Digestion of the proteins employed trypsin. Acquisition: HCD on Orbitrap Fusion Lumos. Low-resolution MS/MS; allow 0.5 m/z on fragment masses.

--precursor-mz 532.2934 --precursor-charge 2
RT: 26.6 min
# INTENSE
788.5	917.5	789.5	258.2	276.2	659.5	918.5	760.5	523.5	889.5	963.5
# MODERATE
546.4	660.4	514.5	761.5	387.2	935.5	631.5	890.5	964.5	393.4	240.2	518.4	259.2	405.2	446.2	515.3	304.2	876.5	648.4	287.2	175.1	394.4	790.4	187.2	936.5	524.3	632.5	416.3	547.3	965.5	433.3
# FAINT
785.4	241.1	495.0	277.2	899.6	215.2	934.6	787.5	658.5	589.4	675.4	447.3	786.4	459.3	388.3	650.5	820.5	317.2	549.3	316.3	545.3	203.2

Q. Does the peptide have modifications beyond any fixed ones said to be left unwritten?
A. Negative.

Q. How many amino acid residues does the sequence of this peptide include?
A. A total of 8 residues.

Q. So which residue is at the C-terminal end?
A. Lysine, i.e. K.

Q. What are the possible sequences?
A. FREIIEEK - 0.99

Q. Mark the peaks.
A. 518.4 = y4+ | 631.5 = y5+ | 316.3 = y5++ | 760.5 = y6+ | 304.2 = b2+ | 433.3 = b3+ | 546.4 = b4+ | 659.5 = b5+ | 788.5 = b6+ | 917.5 = b7+ | 258.2 = y2-H2O+ | 387.2 = y3-H2O+ | 287.2 = b2-NH3+ | 416.3 = b3-NH3+ | 889.5 = a7+ | 276.2 = y2+ or a2+ | 405.2 = y3+ or a3+ | 523.5 = prec-H2O++ | 388.3 = y3-H2O+ 13C | 547.3 = b4+ 13C | 632.5 = y5+ 13C | 660.4 = b5+ 13C | 761.5 = y6+ 13C | 789.5 = b6+ 13C | 918.5 = b7+ 13C

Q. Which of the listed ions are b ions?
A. b2, b3, b4, b5, b6 and b7.

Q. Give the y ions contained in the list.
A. y4, y5 and y6.

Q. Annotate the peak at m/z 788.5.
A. m/z 788.5 = b6+; the first 6 residues (FREIIE), charge 1+.

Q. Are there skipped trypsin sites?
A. Yes: after R2 (1 in all).